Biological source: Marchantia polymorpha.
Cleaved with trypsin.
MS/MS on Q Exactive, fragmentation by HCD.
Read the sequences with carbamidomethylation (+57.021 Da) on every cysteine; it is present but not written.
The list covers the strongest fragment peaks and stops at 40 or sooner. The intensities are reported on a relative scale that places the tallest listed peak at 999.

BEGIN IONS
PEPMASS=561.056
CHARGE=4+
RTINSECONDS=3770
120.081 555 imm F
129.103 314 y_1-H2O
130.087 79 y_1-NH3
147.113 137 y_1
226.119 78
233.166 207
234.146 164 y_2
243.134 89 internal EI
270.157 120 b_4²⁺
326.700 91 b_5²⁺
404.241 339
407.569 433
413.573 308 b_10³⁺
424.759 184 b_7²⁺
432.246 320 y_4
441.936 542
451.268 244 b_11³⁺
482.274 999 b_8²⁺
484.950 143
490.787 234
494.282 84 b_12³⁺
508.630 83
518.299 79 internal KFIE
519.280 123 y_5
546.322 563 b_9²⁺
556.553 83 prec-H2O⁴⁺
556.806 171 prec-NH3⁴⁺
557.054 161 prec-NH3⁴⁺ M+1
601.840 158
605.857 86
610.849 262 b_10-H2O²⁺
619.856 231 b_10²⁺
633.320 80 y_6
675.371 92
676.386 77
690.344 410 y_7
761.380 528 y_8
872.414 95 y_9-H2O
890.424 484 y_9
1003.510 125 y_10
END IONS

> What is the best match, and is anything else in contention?
RRPEIPVDKFIEAGNSPTSK
ID confidence: 99%
Next best: none

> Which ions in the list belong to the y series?
y1, y2, y4, y5, y6, y7, y8, y9 and y10.

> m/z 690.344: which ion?
The identity of the m/z 690.344 peak is y_7: the last 7 residues (GNSPTSK), charge 1+.